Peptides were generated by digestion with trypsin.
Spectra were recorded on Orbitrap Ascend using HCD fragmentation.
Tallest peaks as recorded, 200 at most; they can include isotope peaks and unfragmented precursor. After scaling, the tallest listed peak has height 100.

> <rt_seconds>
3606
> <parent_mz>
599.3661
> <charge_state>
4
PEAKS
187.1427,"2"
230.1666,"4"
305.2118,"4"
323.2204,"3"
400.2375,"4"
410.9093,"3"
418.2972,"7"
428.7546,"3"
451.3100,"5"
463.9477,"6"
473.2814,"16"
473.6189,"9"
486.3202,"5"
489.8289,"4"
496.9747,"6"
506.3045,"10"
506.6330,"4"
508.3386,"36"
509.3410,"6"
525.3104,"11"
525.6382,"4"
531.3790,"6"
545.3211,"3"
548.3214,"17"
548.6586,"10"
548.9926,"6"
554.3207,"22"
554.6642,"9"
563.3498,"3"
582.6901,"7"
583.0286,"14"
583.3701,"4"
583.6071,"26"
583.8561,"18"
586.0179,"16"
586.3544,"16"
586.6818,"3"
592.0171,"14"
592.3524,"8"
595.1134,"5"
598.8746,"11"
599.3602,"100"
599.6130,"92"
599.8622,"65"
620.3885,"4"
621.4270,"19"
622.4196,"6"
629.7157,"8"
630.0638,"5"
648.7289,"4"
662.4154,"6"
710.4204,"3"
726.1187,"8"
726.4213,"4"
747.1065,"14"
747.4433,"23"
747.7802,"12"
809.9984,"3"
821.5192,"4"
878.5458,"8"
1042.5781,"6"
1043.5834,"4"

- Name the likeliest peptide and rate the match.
  #1 (tmtpro)-LLMHGK(tmtpro)EVGSIIGK(tmtpro) | confident, 99%

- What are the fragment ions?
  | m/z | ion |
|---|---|
| 508.3386 | y2 |
| 554.3207 | b10^3 |
| 621.4270 | y3 |
| 473.2814 | b7^3 |
| 592.0171 | b11^3 |
| 525.3104 | b9^3 |
| 506.3045 | b8^3 |
| 473.6189 | b7^3 M+1 |
| 878.5458 | y6 |
| 592.3524 | b11^3 M+1 |
| 629.7157 | b12^3 |
| 418.2972 | b1 |
| 662.4154 | b3 |
| 509.3410 | y2 M+1 |
| 531.3790 | b2 |
| 451.3100 | y1 |
| 595.1134 | precursor-NH3^4 |
| 305.2118 | cleaved tag |
| 648.7289 | b13^3 |
| 821.5192 | y5 |
| 400.2375 | b4^2 |
| 428.7546 | b5^2 |
| 545.3211 | y8-NH3^2 |

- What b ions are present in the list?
  b1, b2, b3, b4, b5, b7, b8, b9, b10, b11, b12 and b13.